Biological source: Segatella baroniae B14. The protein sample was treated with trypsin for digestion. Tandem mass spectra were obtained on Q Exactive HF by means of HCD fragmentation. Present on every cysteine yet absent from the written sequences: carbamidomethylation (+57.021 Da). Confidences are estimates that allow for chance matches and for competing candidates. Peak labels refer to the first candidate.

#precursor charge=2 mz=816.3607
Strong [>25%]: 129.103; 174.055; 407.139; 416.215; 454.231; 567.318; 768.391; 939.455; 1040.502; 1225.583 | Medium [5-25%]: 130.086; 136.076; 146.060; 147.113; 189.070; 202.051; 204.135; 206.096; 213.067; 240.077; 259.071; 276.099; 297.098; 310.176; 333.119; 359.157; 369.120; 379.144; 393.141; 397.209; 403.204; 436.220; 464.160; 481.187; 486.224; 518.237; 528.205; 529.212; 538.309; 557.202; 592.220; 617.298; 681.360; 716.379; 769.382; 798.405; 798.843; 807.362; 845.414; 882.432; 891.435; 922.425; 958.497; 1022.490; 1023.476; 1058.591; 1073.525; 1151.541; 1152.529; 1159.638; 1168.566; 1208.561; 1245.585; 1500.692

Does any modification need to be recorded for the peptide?
Yes. Modification list: dioxidation on W3.

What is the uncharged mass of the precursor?
Take the m/z, subtract 1.00728, multiply what remains by 2, and you get 1630.707 Da.

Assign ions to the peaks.
y1 = 147.113 | y2 = 310.176 | y3 = 397.209 | y4 = 454.231 | y5 = 567.318 | y6 = 681.360 | y7 = 768.391 | y8 = 882.432 | y9 = 939.455 | y10 = 1040.502 | y11 = 1168.566 | y12 = 1225.583 | b2 = 189.070 | b3 = 407.139 | b4 = 464.160 | b5 = 592.220 | y1-18 = 129.103 | y1-17 = 130.086 | y4-18 = 436.220 | y9-17 = 922.425 | y10-18 = 1022.490 | y10-17 = 1023.476 | y11-17 = 1151.541 | y12-17 = 1208.561 | a3 = 379.144 | parent-18^2+ = 807.362 | int GW[+31.9898] = 276.099 | int GW[+31.9898]G = 333.119 | immonium Y = 136.076

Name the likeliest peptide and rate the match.
MGW[+31.9898]GQTGNSNIGSYK
Confidence: probable, 90%
Other possibilities: none in contention

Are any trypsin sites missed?
Zero.